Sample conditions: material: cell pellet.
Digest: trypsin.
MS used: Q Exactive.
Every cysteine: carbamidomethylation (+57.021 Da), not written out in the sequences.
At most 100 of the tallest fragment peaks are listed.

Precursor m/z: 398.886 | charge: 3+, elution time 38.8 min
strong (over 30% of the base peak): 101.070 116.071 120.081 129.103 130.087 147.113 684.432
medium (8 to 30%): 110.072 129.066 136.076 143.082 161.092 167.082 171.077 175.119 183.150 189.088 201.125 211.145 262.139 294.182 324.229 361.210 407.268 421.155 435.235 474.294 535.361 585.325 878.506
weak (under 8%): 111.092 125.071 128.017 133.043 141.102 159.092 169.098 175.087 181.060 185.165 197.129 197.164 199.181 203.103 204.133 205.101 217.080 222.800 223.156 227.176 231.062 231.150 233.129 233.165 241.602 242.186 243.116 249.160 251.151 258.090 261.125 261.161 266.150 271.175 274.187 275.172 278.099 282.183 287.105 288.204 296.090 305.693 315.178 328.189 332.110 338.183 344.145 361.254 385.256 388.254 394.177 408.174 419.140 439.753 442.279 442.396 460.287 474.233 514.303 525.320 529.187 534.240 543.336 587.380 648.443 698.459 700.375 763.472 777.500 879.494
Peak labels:
y1: 147.11
y2: 294.18
y3: 407.27
y3^2+: 204.13
y4: 535.36
y5: 648.44
y6: 763.47
y7: 878.51
y7^2+: 439.75
b2: 129.07
y1-18: 129.10
y1-17: 130.09
b6-18: 529.19
a2: 101.07
TDD internal: 332.11
DDI internal: 344.15
STDD internal: 419.14
imm(F): 120.08
Peptide call: GASTDDIKLFK (confidence 0.99)
PTMs: none
Elemental formula: C53H87N13O18
Theoretical neutral mass: 1193.6292 Da
Share of listed intensity explained: 43%
Cleavages seen: 8 of 10
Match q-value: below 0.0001
Protein match: Deoxyribose-phosphate aldolase (deoC, A0A0B7GYM3)
Location: 162-172
Residues whose order the peaks leave open: G1-A2, S3-T4
Probable second peptide in the scan: IPIIVDK, charge 2, m/z 399.26; its peaks: b2 211.15, y2 262.14, b3 324.23, y3 361.21, y4 474.29, y5 587.38, y6 684.43